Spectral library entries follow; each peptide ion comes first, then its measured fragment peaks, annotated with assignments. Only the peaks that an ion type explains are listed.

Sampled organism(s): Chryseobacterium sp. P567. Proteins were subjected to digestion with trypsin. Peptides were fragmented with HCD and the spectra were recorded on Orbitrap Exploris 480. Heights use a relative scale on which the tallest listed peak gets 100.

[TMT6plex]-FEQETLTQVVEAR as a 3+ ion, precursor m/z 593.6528
158.0922 9 y1-NH3
175.1187 32 y1
187.1438 14 internal-TL-CO
215.1388 9 internal-TL
229.1295 10 y2-NH3
230.1131 29 internal-TQ
230.1699 11 intact tag
246.1557 72 y2
342.1954 12 y6-H2O^2
375.1984 27 y3
377.2382 31 b1
474.2665 78 y4
506.2806 60 b2
573.3349 83 y5
606.3449 9 a3
634.3390 73 b3
684.3675 26 y6-NH3
701.3933 67 y6
735.3855 18 a4
763.3810 100 b4
802.4404 93 y7
836.4318 16 a5
846.4176 64 b5-H2O
864.4278 89 b5
915.5242 23 y8
977.5116 20 b6
1060.5504 11 b7-H2O
Match probability: 99%

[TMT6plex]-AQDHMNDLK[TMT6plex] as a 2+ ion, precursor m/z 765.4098
230.1701 66 intact tag
273.2124 12 a1
301.2072 22 b1
376.2757 32 y1
429.2655 22 b2
489.3596 81 y2
493.7678 4 y6^2
521.2355 6 b7^2
544.2927 100 b3
604.3857 14 y3
653.3581 8 a4
681.3511 28 b4
718.4293 25 y4
756.4045 18 precursor-H2O^2
756.8978 26 precursor-NH3^2
784.4009 5 a5
812.3904 13 b5
849.4692 25 y5
926.4352 11 b6
986.5278 58 y6
1041.4612 58 b7
1101.5565 14 y7
1154.5452 13 b8
1212.5891 5 y8-NH3
1229.6141 9 y8
Match probability: 99%

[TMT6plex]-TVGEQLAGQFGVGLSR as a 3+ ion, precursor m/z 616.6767
120.0806 15 Imm-F
175.1188 8 y1
186.0871 9 internal-GQ
187.0712 7 internal-GE
230.1700 8 intact tag
245.1243 4 y2-NH3
257.1244 4 internal-AGQ
262.1510 5 y2
331.2177 5 b1
430.2859 17 b2
432.2564 20 y4
487.3073 20 b3
531.3243 7 y5
588.3472 47 y6
716.4136 10 a5
735.4140 34 y7
744.4079 100 b5
857.4897 17 b6
863.4714 9 y8
903.4665 6 y9-NH3
920.4933 47 y9
928.5288 8 b7
985.5499 6 b8
991.5304 24 y10
1104.6156 5 y11
Match probability: 99%

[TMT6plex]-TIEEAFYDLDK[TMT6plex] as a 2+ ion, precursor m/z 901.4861
120.0806 9 Imm-F
136.0755 15 Imm-Y
230.1700 93 intact tag
303.2228 10 a1
331.2177 39 b1
376.2756 100 y1
416.3067 8 a2
444.3020 21 b2
491.3018 14 y2
573.3444 30 b3
604.3862 45 y3
674.3922 11 a4
702.3864 42 b4
719.4137 16 y4
773.4230 35 b5
882.4763 20 y5
892.4832 22 precursor-H2O^2
920.4910 26 b6
1029.5437 18 y6
1083.5536 11 b7
1100.5819 19 y7
1198.5819 38 b8
1229.6224 10 y8
1358.6683 14 y9
1426.6931 24 b10
1471.7513 12 y10
Match probability: 99%

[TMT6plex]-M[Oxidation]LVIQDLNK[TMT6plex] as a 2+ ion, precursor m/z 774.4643
230.1698 25 intact tag
376.2753 12 y1
377.2051 4 b1
426.2907 7 b2-CH4SO
525.3589 10 b3-CH4SO
589.3571 4 b3
603.4017 11 y3
638.4436 6 b4-CH4SO
718.4292 6 y4
742.4648 100 precursor-CH4SO^2
766.5049 3 b5-CH4SO
846.4860 8 y5
881.5262 9 b6-CH4SO
959.5696 11 y6
1058.6393 6 y7
1108.6494 2 b8-CH4SO
1171.7250 4 y8
Match probability: 99%